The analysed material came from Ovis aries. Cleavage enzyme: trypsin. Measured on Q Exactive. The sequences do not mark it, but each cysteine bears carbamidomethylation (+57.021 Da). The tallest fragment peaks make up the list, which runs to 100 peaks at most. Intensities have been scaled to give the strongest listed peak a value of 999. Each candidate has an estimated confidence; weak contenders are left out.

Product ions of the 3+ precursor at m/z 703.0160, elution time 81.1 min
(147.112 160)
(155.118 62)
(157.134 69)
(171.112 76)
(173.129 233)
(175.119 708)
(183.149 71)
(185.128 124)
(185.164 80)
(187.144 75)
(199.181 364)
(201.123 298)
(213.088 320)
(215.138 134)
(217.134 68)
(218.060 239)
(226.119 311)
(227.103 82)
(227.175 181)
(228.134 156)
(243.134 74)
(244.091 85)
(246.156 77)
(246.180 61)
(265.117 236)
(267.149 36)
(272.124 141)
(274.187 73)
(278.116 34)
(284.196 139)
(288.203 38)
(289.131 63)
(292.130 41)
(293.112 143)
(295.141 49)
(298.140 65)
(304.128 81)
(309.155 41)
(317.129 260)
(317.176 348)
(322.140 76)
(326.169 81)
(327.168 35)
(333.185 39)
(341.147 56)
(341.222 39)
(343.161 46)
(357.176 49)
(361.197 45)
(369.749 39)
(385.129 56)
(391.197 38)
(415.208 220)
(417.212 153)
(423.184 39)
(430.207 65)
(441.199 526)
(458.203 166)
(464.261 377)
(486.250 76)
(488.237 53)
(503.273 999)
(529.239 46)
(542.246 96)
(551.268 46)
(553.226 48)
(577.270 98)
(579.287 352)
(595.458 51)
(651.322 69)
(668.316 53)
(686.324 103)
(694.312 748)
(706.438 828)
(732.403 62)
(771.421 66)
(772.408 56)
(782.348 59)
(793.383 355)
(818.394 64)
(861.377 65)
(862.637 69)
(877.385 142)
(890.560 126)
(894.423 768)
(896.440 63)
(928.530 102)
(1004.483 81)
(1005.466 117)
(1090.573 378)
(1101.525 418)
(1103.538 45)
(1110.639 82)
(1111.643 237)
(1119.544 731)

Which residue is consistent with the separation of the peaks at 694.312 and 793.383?
The spacing of 99.071 matches valine (V), whose residue mass is 99.068.

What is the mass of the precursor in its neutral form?
2106.026 Da, from (m/z − 1.00728) × 3.

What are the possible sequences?
IIGYTPDLDPQTVDDAFAR
Assignment confidence: 99%

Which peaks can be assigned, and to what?
175.119 [y1] | 199.181 [a2] | 227.175 [b2] | 246.156 [y2] | 284.196 [b3] | 304.128 [int. GYT-H2O] | 309.155 [int. PQT-H2O] | 322.140 [int. GYT] | 326.169 [int. PDL] | 327.168 [int. PQT] | 341.147 [int. DPQ] | 441.199 [int. PDLD] | 464.261 [y4] | 551.268 [y10-H2O++] | 579.287 [y5] | 694.312 [y6] | 793.383 [y7] | 894.423 [y8] | 1004.483 [y9-H2O] | 1005.466 [y9-NH3] | 1101.525 [y10-H2O] | 1119.544 [y10]

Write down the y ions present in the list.
y1, y2, y4, y5, y6, y7, y8 and y10.

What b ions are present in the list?
b2 and b3.

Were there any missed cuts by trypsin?
Missed sites: 0.